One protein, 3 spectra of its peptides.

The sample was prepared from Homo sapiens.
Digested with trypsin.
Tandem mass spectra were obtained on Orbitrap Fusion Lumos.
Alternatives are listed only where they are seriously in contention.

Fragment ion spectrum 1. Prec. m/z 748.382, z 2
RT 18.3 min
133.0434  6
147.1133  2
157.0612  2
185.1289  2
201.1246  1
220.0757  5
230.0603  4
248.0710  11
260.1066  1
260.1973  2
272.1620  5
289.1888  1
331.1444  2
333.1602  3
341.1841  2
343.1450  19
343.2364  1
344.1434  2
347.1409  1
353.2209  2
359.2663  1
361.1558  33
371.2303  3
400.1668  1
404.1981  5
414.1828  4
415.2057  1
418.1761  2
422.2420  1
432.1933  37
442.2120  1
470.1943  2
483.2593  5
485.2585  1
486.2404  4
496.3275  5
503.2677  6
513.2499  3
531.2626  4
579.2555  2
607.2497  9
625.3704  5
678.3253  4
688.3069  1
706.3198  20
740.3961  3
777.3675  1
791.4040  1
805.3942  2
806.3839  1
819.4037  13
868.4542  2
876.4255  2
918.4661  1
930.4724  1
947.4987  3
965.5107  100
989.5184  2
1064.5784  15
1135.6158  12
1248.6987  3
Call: C[+57.0215]SLAVPQDEHVIK (0.99)
Explained peaks: 147.1133 [y1] | 260.1973 [y2] | 359.2663 [y3] | 496.3275 [y4] | 625.3704 [y5] | 740.3961 [y6] | 868.4542 [y7] | 965.5107 [y8] | 483.2593 [y8^2] | 1064.5784 [y9] | 1135.6158 [y10] | 1248.6987 [y11] | 248.0710 [b2] | 361.1558 [b3] | 432.1933 [b4] | 531.2626 [b5] | 947.4987 [y8-H2O] | 230.0603 [b2-H2O] | 343.1450 [b3-H2O] | 414.1828 [b4-H2O] | 513.2499 [b5-H2O] | 133.0434 [a1] | 220.0757 [a2] | 333.1602 [a3] | 404.1981 [a4] | 503.2677 [a5] | 185.1289 [internal LA] | 201.1246 [internal SL] | 272.1620 [internal SLA] | 371.2303 [internal SLAV] | 607.2497 [internal PQDEH] | 706.3198 [internal PQDEHV]

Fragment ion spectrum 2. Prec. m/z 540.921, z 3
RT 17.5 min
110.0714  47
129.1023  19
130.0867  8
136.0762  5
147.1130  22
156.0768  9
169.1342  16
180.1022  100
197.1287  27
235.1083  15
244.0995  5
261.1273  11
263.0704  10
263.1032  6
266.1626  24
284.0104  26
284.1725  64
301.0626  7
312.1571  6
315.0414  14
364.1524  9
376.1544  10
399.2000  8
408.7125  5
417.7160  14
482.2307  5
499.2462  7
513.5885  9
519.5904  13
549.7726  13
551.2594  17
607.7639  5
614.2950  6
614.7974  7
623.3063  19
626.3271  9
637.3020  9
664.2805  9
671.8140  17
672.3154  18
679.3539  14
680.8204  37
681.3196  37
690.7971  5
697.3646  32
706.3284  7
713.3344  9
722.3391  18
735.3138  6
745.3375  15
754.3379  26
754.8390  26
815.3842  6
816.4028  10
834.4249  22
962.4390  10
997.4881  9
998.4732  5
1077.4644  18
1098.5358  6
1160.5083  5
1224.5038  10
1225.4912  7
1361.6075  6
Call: LM[+15.9949]DFTYHANIDHK (0.99)
Explained peaks: 147.1130 [y1] | 284.1725 [y2] | 399.2000 [y3] | 626.3271 [y5] | 697.3646 [y6] | 834.4249 [y7] | 417.7160 [y7^2] | 997.4881 [y8] | 499.2462 [y8^2] | 1098.5358 [y9] | 549.7726 [y9^2] | 623.3063 [y10^2] | 680.8204 [y11^2] | 754.3379 [y12^2] | 261.1273 [b2] | 376.1544 [b3] | 129.1023 [y1-H2O] | 130.0867 [y1-NH3] | 266.1626 [y2-H2O] | 679.3539 [y6-H2O] | 408.7125 [y7-H2O^2] | 614.2950 [y10-H2O^2] | 614.7974 [y10-NH3^2] | 671.8140 [y11-H2O^2] | 722.3391 [y12-CH4SO^2] | 745.3375 [y12-H2O^2] | 197.1287 [b2-CH4SO] | 312.1571 [b3-CH4SO] | 519.5904 [p-CH4SO^3] | 235.1083 [internal DF-CO] | 263.0704 [internal M[+15.9949]D] | 263.1032 [internal DF] | 364.1524 [internal DFT] | 110.0714 [Imm-H] | 136.0762 [Imm-Y] | 672.3154 [y11-H2O^2 13C] | 681.3196 [y11^2 13C] | 754.8390 [y12^2 13C]

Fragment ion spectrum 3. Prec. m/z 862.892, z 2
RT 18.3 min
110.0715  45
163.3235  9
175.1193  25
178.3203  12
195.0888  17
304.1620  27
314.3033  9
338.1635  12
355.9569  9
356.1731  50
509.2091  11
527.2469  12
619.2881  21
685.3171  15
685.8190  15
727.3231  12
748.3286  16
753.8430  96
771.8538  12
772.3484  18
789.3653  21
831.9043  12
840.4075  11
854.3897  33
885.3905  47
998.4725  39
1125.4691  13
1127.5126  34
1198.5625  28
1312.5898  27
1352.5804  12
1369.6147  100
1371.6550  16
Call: FAHGNAELHEWEER (0.99)
Explained peaks: 175.1193 [y1] | 304.1620 [y2] | 619.2881 [y4] | 748.3286 [y5] | 885.3905 [y6] | 998.4725 [y7] | 1127.5126 [y8] | 1198.5625 [y9] | 1312.5898 [y10] | 1369.6147 [y11] | 685.3171 [y11^2] | 753.8430 [y12^2] | 789.3653 [y13^2] | 356.1731 [b3] | 727.3231 [b7] | 840.4075 [b8] | 1352.5804 [y11-NH3] | 338.1635 [b3-H2O] | 854.3897 [p-NH3^2] | 195.0888 [internal HG] | 110.0715 [Imm-H] | 685.8190 [y11^2 13C]

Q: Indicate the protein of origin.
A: Zinc finger CCCH domain-containing protein 7A (ZC3H7A, Q8IWR0).

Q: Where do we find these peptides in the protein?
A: CSLAVPQDEHVIK (149-161), LMDFTYHANIDHK (457-469), FAHGNAELHEWEER (923-936).

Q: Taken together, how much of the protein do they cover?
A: covered=40; length=971 residues; coverage=4%